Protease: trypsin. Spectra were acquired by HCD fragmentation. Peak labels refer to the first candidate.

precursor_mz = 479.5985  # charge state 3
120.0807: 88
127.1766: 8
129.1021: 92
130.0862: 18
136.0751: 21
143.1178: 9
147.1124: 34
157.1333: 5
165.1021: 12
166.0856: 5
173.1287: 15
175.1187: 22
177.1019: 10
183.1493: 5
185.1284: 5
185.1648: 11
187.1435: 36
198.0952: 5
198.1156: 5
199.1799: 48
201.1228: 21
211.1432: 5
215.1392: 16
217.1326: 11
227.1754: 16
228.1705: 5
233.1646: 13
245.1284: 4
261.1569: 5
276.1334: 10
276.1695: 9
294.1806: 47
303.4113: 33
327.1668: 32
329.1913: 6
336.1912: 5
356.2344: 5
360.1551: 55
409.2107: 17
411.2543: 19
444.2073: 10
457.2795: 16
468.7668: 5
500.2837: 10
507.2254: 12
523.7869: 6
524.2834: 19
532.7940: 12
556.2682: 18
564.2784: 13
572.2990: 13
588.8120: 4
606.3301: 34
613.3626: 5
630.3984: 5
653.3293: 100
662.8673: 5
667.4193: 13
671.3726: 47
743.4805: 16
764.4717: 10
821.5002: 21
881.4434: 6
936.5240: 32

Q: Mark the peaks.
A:
- 147.1124: y1
- 294.1806: y2
- 409.2107: y3
- 556.2682: y4
- 653.3293: y5
- 327.1668: y5(2+)
- 881.4434: y7
- 228.1705: b2
- 356.2344: b3
- 457.2795: b4
- 671.3726: b6
- 336.1912: b6(2+)
- 572.2990: b10(2+)
- 129.1021: y1-H2O
- 130.0862: y1-NH3
- 276.1695: y2-H2O
- 211.1432: b2-NH3
- 360.1551: int. PFD
- 444.2073: int. QTVD
- 507.2254: int. PFDF
- 120.0807: Imm-F

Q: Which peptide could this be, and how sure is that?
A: VKQTVDIPFDFK
Estimated probability: 99%

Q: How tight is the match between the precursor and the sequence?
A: Calculated m/z: 479.5976; error: +1.8 ppm.

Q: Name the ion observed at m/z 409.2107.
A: Peak at m/z 409.2107, assigned y3: the last 3 residues (DFK), charge 1+.

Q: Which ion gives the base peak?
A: The annotation at m/z 653.3293 is y5, which stands for the last 5 residues (PFDFK), charge 1+.